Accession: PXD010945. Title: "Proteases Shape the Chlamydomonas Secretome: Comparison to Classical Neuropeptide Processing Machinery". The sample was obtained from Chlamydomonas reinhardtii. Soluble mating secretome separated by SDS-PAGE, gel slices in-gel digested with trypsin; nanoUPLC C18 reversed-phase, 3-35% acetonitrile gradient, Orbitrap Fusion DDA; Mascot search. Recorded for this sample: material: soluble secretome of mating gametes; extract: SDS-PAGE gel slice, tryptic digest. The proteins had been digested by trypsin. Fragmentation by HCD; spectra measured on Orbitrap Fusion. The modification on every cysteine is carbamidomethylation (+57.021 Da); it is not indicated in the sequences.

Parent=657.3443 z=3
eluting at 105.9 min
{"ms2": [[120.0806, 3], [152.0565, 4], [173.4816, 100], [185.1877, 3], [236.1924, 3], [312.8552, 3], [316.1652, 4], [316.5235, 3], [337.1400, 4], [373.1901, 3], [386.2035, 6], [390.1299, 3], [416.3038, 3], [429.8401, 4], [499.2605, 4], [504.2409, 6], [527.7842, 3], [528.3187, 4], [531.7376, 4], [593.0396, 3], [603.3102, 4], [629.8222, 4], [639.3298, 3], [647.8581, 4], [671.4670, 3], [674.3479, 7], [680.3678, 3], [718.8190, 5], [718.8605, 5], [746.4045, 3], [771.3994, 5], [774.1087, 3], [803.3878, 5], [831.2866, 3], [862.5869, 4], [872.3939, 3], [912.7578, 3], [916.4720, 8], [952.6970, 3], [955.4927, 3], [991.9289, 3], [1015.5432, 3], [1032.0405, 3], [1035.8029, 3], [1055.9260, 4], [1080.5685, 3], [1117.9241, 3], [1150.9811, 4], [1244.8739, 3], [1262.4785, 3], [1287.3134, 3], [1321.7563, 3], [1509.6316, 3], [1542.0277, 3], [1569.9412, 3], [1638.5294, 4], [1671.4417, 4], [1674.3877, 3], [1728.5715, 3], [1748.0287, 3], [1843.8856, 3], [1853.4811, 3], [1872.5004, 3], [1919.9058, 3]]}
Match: RNIDLTNQVLEAVEEAR
Assignment confidence: 0.90
PTMs: none; Intensity explained: 13%; Backbone bonds with an ion: 7 of 16; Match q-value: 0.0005; Protein: Cilia- and flagella-associated protein 36 (CHLRE_09g395250v5, A0A2K3DD80); Taxon: Chlamydomonas reinhardtii; Neutral mass: 1969.011 Da; Residues whose order the peaks leave open: R1-D4, L5-Q8, E14-R17
Fragment ions: y4 = 504.2409 | y5 = 603.3102 | y6 = 674.3479 | y7 = 803.3878 | y8 = 916.4720 | y9 = 1015.5432 | b4 = 499.2605 | b8 = 955.4927 | b9++ = 527.7842